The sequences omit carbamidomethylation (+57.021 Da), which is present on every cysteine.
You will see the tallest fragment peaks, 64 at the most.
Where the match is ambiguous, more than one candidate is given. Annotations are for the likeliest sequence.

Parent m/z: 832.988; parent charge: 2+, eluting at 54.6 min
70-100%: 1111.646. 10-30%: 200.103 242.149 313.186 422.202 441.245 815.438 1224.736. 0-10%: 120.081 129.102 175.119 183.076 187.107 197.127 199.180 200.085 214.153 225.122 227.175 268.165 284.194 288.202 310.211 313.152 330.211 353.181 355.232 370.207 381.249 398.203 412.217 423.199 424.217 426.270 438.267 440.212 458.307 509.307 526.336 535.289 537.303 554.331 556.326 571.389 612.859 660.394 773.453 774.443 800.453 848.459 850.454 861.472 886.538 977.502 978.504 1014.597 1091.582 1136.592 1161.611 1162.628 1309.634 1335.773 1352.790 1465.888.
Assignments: y1 +R (175.119) | y2 +L (288.202) | y4 +GL (458.307) | y5 +L (571.389) | y7 +SD (773.453) | y8 +L (886.538) | y9 +Q (1014.597) | y10 +P (1111.646) | y10^2 (556.326) | y11 +L (1224.736) | y12 +Q (1352.790) | y13 +L (1465.888) | b2 +AQ (200.103) | b3 +L (313.186) | b4 +Q (441.245) | b5 +L (554.331) | y12-17 (1335.773) | b2-17 (183.076) | b4-17 (424.217) | b5-17 (537.303) | a5 (526.336) | LL-28 internal (199.180) | QL-28 internal (214.153) | LL internal (227.175) | QL internal (242.149) | LGL internal (284.194) | LQL internal (355.232) | QLQ internal (370.207)
Peptide: AQLQLPQLSDLGLLR (0.99)
PTMs: none; Chemical formula: C74H129N21O22; Theoretical neutral mass: 1663.9621 Da; Backbone bonds with an ion: 11 of 14; From protein: Fanconi anemia group E protein (FANCE, Q9HB96); Organism: Homo sapiens; Observed mass: 1663.961 Da

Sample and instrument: The sample under study is from Homo sapiens. Ion dissociation was performed by HCD.